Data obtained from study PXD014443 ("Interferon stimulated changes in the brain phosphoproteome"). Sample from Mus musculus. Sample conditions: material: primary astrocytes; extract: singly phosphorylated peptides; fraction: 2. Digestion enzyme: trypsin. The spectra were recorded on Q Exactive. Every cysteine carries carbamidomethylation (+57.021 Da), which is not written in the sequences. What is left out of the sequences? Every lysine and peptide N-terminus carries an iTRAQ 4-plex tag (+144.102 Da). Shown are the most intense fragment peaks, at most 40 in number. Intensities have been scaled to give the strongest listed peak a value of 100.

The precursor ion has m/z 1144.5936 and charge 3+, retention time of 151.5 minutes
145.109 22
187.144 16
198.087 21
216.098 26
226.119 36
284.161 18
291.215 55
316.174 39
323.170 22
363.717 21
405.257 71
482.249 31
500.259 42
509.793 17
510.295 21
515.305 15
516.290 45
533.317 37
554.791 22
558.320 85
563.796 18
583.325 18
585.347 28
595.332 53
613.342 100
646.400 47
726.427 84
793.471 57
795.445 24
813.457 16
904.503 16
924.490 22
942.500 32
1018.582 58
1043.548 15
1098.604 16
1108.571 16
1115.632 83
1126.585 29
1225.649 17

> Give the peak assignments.
b5	613.34
y8++	558.32
b6	726.43
y8	1115.63
y2	405.26
y7	1018.58
y5	793.47
y1	291.22
b5-H2O	595.33
y4	646.40
y3-NH3	516.29
b4	500.26
b2	316.17
y3	533.32
PQ internal	226.12
b8	942.50
b4-H2O	482.25
b10-H2O	1126.59
a5	585.35
NT internal	216.10
b7-H2O	795.45
PPQ internal	323.17
whole tag	145.11
b8-H2O	924.49
y7++ iso1	510.30
NT-H2O internal	198.09
PPQFL internal	583.33
b11-H2O	1225.65
y7++	509.79
b7	813.46
y6-NH3	904.50
y8-NH3	1098.60
y3-H2O	515.31
b9	1043.55

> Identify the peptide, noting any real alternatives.
1. GNPSLLSETTVTINTVDSNDNPPQFLQNK (99%)

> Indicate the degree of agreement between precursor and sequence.
The calculated value is m/z 1144.5893, and the resulting error is +3.8 ppm.

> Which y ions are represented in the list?
y1, y2, y3, y4, y5, y7 and y8.

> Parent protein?
Protocadherin Fat 4 (Fat4, Q2PZL6), residues 2961 to 2989.